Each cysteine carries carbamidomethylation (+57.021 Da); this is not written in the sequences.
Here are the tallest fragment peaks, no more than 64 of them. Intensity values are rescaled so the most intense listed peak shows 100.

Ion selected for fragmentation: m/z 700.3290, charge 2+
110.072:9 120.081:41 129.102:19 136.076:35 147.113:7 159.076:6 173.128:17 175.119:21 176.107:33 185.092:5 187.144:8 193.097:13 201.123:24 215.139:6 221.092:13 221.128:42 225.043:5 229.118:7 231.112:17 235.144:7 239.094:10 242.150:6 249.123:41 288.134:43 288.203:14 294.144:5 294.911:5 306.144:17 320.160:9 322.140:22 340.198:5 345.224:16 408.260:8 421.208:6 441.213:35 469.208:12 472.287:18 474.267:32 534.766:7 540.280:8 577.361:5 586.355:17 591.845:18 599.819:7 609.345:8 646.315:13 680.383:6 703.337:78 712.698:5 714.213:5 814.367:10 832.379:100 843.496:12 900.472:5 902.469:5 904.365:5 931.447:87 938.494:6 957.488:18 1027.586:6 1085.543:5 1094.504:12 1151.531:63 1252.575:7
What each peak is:
120.081: Imm-F
136.076: Imm-Y
159.076: int TG
175.119: y1
193.097: int GY-CO
201.123: int VE-CO
221.092: int GY
221.128: a2
229.118: int VE
231.112: b2-H2O
249.123: b2
288.134: b3-H2O
288.203: y2
306.144: b3
320.160: int GYV
322.140: int TGY
345.224: y3
421.208: int TGYV
441.213: a4
469.208: b4
474.267: y4
646.315: y6
703.337: y7
814.367: y8-H2O
832.379: y8
931.447: y9
1094.504: y10
1151.531: y11
1252.575: y12
Rank 1: FTGYVEGGDEGLR 99%
Formula: C61H90N16O22
Calculated mass: 1398.6416 Da
Precursor error: +1.3 ppm
Share of listed intensity explained: 72%
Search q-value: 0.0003
Measured neutral mass: 1398.643 Da

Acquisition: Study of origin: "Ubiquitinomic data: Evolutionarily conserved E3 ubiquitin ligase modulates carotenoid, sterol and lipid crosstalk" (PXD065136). The sample material stems from Phaffia rhodozyma. Sample details: strain: CBS 6938; material: cells; time: 12 h culture; extract: K-ε-GG ubiquitin remnant peptide enrichment. The digestion used trypsin. Mass spectrometer Q Exactive HF-X, fragmentation HCD.